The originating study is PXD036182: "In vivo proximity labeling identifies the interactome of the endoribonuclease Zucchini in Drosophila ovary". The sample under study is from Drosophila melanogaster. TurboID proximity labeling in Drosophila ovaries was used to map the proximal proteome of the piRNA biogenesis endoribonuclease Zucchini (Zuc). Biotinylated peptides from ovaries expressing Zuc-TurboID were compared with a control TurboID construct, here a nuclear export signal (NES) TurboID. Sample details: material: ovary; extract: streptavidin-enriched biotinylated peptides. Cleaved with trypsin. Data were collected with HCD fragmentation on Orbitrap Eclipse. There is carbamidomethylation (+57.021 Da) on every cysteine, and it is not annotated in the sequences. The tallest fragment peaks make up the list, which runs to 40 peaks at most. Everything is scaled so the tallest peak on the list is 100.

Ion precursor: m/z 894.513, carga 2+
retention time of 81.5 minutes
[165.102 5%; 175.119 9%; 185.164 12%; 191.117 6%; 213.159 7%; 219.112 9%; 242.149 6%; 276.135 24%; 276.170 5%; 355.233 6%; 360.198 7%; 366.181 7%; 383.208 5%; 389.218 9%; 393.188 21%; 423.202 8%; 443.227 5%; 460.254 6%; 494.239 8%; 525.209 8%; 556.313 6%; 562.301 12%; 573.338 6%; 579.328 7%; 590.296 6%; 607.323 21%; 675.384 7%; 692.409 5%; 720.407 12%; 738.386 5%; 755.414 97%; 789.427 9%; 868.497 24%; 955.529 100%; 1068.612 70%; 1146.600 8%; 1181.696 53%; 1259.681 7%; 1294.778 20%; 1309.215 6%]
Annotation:
ion	m/z
y9	955.529
y7	755.414
y10	1068.612
y11	1181.696
y8	868.497
internal FQ	276.135
b5	607.323
y12	1294.778
b6	720.407
y1	175.119
b2	219.112
internal FQL	389.218
internal FFQ	423.202
b4	494.239
a5	579.328
y3	360.198
b3	366.181
a2	191.117
b5-17	590.296
internal QLL	355.233
internal QL	242.149
y7-17	738.386
a6	692.409
Best hit: AFFQLLISLPAQVANR [99%]
Formula: C84H134N22O21; Theoretical neutral mass: 1787.0094 Da; Explained intensity: 79%; Neutral mass: 1787.011 Da